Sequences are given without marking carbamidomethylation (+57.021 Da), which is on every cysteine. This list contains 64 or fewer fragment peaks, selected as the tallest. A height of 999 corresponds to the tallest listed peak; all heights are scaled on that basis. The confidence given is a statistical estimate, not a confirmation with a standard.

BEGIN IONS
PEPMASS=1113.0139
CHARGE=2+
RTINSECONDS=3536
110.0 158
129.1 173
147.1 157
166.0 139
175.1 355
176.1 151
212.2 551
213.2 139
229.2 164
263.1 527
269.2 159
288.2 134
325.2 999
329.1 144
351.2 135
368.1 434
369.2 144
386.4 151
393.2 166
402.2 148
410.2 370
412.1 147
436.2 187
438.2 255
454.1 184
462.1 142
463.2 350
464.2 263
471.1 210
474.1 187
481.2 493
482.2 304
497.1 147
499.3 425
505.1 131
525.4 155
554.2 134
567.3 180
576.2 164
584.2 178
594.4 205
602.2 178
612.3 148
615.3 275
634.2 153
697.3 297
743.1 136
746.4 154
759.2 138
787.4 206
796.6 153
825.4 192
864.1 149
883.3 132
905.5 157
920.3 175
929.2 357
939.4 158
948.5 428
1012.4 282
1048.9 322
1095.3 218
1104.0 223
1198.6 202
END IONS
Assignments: 129.1 = y1-H2O; 147.1 = y1; 175.1 = b2; 288.2 = y3-NH3; 368.1 = b4-H2O; 369.2 = b4-H2O iso1; 463.2 = y5; 471.1 = a5; 481.2 = b5-H2O; 499.3 = b5; 594.4 = b6-H2O; 612.3 = b6; 697.3 = y7; 864.1 = y16(2+); 939.4 = b9-NH3; 1012.4 = y10; 1104.0 = parent-H2O(2+)
Best hit: SSPNLLPSCEQPAFSM[Oxidation]TGSAK
Conf.: confident, 99%
Also possible: n/a
Modified residues: oxidation on M16
Elemental formula: C93H149N25O34S2
Monoisotopic mass: 2224.0140 Da
Precursor error: -0.3 ppm
Share of listed intensity explained: 29%
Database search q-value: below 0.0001
Neutral mass: 2224.013 Da
Order not shown by the fragments: P3-L5, P7-Q11, P12-F14, S15-M16, T17-A20

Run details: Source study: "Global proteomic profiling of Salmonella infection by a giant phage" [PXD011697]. Source species: Salmonella phage SPN3US. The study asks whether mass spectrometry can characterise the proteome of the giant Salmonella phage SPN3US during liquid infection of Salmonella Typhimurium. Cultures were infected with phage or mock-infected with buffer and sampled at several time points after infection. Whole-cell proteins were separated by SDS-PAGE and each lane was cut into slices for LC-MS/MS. Recorded for this sample: material: cells; medium: M9CA medium with glucose. The sample was digested using trypsin. Note that the instrument was Orbitrap Fusion Lumos. MS2 resolution: low (0.5 m/z tolerance).